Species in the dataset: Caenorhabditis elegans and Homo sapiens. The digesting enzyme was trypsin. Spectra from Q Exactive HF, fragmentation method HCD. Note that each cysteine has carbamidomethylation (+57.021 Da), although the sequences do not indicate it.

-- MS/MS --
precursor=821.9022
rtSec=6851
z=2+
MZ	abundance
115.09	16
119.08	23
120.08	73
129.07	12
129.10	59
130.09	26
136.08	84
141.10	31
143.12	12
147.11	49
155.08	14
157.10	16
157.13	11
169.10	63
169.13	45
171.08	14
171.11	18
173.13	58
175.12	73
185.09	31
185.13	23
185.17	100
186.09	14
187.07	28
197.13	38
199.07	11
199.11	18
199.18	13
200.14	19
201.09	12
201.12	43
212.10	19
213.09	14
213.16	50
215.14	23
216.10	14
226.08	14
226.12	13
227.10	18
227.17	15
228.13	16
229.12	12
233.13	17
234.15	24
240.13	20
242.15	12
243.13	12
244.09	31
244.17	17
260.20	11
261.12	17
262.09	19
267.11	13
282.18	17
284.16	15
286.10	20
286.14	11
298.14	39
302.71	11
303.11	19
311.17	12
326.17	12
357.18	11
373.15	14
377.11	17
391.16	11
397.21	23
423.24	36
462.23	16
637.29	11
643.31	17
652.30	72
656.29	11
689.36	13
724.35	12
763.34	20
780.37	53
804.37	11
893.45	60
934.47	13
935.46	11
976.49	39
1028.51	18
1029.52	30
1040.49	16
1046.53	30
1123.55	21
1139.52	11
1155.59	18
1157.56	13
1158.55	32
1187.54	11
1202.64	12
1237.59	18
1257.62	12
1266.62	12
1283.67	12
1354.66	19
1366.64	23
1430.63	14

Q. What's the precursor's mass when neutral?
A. Applying (m/z − 1.00728) × 2 yields 1641.790 Da.

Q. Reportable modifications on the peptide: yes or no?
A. Yes, as follows: oxidation on M6.

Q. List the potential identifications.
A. VIENFM(+15.99)IQGGDFTR - 0.99

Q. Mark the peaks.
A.
175.12: y1
423.24: y3
652.30: y6
780.37: y7
893.45: y8
1040.49: y9
1187.54: y10
1430.63: y12
213.16: b2
763.34: y7-NH3
976.49: y9-CH4SO
1237.59: y11-CH4SO
1366.64: y12-CH4SO
185.17: a2
357.18: internal-IEN
373.15: internal-ENF-H2O
391.16: internal-ENF
120.08: imm F

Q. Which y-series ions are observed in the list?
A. y1, y3, y6, y7, y8, y9, y10 and y12.

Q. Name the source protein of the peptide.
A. Peptidyl-prolyl cis-trans isomerase 6 (cyn-6, P52014, Caenorhabditis elegans), residues 78 to 91.

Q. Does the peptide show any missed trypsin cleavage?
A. Zero missed sites.